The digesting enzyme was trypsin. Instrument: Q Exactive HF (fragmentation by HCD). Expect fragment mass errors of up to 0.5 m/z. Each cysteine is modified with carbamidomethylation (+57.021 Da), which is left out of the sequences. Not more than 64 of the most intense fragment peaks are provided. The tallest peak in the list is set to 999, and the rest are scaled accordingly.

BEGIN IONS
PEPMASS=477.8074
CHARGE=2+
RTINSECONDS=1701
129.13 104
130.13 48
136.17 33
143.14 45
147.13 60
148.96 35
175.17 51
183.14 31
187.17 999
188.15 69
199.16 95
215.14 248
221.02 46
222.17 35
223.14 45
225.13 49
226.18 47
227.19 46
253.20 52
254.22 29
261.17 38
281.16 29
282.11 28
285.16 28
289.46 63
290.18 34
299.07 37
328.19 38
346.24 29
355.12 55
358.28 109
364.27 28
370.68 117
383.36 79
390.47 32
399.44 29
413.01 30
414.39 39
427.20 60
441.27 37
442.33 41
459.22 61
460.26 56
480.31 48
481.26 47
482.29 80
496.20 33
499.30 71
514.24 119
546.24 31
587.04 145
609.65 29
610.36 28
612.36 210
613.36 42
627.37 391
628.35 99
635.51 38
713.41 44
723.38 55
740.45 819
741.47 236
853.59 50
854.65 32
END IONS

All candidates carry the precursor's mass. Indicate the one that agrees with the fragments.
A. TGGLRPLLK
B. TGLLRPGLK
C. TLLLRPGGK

Choose C, TLLLRPGGK. In terms of matched b and y ions, the counts are 4 for A, 4 for B and 13 for C.

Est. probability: 0.99
Ions assigned: 129.13 = y1-H2O; 147.13 = y1; 187.17 = a2; 215.14 = b2; 261.17 = y3; 328.19 = b3; 358.28 = y4; 370.68 = y7²⁺; 441.27 = b4; 514.24 = y5; 610.36 = y6-NH3; 627.37 = y6; 628.35 = y6 isotope; 740.45 = y7; 741.47 = y7 isotope; 853.59 = y8; 854.65 = y8 isotope